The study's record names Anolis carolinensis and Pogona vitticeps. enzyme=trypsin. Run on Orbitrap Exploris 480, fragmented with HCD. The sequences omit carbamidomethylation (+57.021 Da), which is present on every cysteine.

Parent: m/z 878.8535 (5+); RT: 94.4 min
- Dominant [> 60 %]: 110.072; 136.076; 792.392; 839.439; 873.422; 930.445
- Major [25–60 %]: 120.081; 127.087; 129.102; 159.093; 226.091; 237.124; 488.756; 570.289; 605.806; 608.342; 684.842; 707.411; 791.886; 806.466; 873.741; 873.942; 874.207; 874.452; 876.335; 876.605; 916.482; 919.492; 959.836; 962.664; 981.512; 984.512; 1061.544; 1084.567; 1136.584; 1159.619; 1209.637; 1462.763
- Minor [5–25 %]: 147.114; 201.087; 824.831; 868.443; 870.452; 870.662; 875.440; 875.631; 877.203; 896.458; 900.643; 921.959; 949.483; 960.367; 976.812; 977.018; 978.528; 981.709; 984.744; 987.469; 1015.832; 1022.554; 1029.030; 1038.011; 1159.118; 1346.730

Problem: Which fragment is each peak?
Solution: y1 = 147.114, y5 = 608.342, y6 = 707.411, y7 = 806.466, y9 = 1022.554, y10 = 1136.584, y12 = 1346.730, y20 2+ = 1159.118, y21 2+ = 1209.637, y29 3+ = 1084.567, b2 = 201.087, b8 = 839.439, b9 2+ = 488.756, b10 2+ = 570.289, b11 2+ = 605.806, b13 2+ = 684.842, b15 2+ = 791.886, b16 2+ = 873.422, b17 2+ = 930.445, b24 3+ = 896.458, y1-H2O = 129.102, precursor-NH3 5+ = 875.440, imm H = 110.072, imm F = 120.081, imm Y = 136.076, imm W = 159.093, b15 2+ isotope = 792.392, y20 2+ isotope = 1159.619

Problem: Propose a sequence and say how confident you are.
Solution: AEAHFALVHYAGTVDYNITGWLEKNKDPLNDTVVGLYQK
Posterior probability: 99%

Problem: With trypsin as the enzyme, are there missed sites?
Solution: The number of missed sites is 2: after K24 and K26.

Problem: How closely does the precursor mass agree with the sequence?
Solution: Taking 878.8487 as the calculated m/z, the error equals +5.5 ppm.